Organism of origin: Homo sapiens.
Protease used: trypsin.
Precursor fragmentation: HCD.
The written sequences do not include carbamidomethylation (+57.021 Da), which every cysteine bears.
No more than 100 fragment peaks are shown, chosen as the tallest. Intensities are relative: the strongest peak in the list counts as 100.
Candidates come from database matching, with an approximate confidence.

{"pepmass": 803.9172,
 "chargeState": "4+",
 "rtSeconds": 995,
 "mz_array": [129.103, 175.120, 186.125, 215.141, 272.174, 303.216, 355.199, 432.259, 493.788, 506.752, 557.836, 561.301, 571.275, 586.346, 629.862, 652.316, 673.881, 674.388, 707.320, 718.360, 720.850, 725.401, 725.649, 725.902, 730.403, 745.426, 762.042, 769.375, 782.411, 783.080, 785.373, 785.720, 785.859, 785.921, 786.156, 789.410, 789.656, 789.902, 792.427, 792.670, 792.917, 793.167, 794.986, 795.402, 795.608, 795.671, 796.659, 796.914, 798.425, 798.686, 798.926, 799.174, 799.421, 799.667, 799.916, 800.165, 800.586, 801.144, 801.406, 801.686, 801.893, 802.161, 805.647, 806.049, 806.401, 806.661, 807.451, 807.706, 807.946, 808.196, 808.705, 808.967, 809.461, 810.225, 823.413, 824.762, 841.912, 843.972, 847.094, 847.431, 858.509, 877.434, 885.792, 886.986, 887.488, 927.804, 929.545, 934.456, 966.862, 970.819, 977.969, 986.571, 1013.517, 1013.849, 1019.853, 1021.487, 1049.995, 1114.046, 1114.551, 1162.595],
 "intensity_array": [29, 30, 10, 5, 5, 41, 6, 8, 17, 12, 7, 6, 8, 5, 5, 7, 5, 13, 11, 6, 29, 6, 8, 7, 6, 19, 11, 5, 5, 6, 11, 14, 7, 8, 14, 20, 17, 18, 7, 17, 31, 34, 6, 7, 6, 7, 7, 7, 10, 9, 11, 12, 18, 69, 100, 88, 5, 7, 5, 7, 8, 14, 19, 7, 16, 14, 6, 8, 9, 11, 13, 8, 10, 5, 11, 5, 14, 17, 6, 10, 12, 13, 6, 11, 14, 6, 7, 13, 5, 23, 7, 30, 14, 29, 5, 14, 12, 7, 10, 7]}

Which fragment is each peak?
175.120 is y1, 303.216 is y2, 432.259 is y3, 493.788 is y9^2, 506.752 is b8^2, 557.836 is y10^2, 561.301 is y4, 571.275 is b9^2, 586.346 is y11^2, 629.862 is y12^2, 652.316 is b17^3, 674.388 is y5, 720.850 is b12^2, 730.403 is y14^2, 745.426 is y6, 762.042 is b21^3, 785.373 is b13^2, 785.720 is b22^3, 799.421 is p-18^4, 799.667 is p-17^4, 799.916 is p-17^4 iso1, 800.165 is p-17^4 iso2, 823.413 is b23^3, 824.762 is y23^3, 841.912 is b14^2, 847.094 is b24^3, 847.431 is b24^3 iso1, 858.509 is y7, 877.434 is b15^2, 886.986 is y17^2, 887.488 is y17^2 iso1, 927.804 is b26^3, 929.545 is y8, 934.456 is b16^2, 970.819 is b27^3, 977.969 is b17^2, 986.571 is y9, 1013.517 is b28^3, 1013.849 is b28^3 iso1, 1021.487 is b18^2, 1049.995 is b19^2, 1114.046 is b20^2, 1114.551 is b20^2 iso1

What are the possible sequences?
RQAQQERDELADEIANSSGKGALALEEKR (confident, 99%)

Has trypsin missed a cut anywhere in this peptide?
4 (after R1, R7, K20 and K28).

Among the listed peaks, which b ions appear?
b8, b9, b12, b13, b14, b15, b16, b17, b18, b19, b20, b21, b22, b23, b24, b26, b27 and b28.

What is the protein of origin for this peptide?
Myosin-9 (MYH9, P35579), residues 1697 to 1725.

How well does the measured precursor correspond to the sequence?
Compared with the calculated m/z (803.9118), the error amounts to +6.7 ppm.